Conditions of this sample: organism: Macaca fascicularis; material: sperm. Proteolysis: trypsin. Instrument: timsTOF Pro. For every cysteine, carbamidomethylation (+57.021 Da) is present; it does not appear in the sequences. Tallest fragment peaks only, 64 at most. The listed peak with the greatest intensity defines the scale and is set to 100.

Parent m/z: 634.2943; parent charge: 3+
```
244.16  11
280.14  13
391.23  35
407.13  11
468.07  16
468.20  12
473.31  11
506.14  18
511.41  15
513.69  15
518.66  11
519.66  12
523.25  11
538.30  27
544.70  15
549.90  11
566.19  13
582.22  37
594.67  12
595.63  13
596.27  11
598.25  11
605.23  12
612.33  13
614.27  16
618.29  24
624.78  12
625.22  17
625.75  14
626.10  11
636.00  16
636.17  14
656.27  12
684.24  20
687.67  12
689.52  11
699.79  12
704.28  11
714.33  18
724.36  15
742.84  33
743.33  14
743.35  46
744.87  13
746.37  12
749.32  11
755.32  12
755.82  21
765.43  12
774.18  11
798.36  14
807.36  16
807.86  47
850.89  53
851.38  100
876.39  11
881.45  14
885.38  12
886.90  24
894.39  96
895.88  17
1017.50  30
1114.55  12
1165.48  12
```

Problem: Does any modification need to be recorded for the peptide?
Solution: No, none to report.

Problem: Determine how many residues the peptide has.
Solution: Residues: 17.

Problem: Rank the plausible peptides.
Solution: LSSEGGSHEHDINFLMK
Assignment confidence: confident, 99%

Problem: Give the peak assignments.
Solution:
894.39	y16++
743.35	y13++ 13C
391.23	y3
742.84	y13++
1017.50	y8
538.30	y4
755.82	b14++
714.33	y12++
807.36	y14++
798.36	y14-H2O++
755.32	b8
765.43	y6
885.38	y16-H2O++

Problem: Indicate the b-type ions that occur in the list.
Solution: b8 and b14.